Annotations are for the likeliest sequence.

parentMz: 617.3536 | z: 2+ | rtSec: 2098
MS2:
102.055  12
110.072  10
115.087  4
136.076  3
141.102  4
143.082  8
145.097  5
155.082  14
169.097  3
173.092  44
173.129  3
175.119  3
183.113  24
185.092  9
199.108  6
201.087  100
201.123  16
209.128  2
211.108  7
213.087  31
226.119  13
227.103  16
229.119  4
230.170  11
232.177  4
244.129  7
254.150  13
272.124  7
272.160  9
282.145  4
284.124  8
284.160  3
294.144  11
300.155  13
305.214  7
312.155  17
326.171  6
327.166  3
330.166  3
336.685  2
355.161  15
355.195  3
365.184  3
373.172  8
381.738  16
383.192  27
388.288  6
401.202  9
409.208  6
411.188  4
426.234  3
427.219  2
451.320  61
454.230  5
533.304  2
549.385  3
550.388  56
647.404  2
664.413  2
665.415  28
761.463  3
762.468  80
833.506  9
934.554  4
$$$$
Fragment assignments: 451.320 -> y1 +K(+304.21), 550.388 -> y2 +V, 665.415 -> y3 +D, 762.468 -> y4 +P, 381.738 -> y4^2, 833.506 -> y5 +A, 934.554 -> y6 +T, 201.087 -> b2 +AE, 300.155 -> b3 +V, 401.202 -> b4 +T, 647.404 -> y3-H2O, 282.145 -> b3-H2O, 383.192 -> b4-H2O, 454.230 -> b5-H2O, 173.092 -> a2, 272.160 -> a3, 141.102 -> int AP-CO, 169.097 -> int AP, 173.129 -> int VT-CO, 183.113 -> int VT-H2O, 185.092 -> int PD-CO, 201.123 -> int VT, 211.108 -> int EV-H2O, 213.087 -> int PD, 229.119 -> int EV, 284.124 -> int APD, 312.155 -> int PDV, 330.166 -> int EVT, 102.055 -> imm E, 305.214 -> tag ion
Suggested sequence: AEVTAPDVK(+304.21)
Posterior probability: 99%
Competing matches: none close
Mods: a TMTpro tag on K9
Precursor mass error: -0.9 ppm
Intensity explained: 75%
Bonds covered: 7 of 8
Protein: Protein AHNAK2 (AHNAK2, Q8IVF2)
Measured neutral mass: 1232.693 Da

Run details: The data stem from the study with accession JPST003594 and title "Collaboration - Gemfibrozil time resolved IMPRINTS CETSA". Source organism: Homo sapiens. Sample details: strain: PC3; fraction: 18. Proteins were proteolysed with trypsin. Instrument and fragmentation method: Q Exactive, HCD.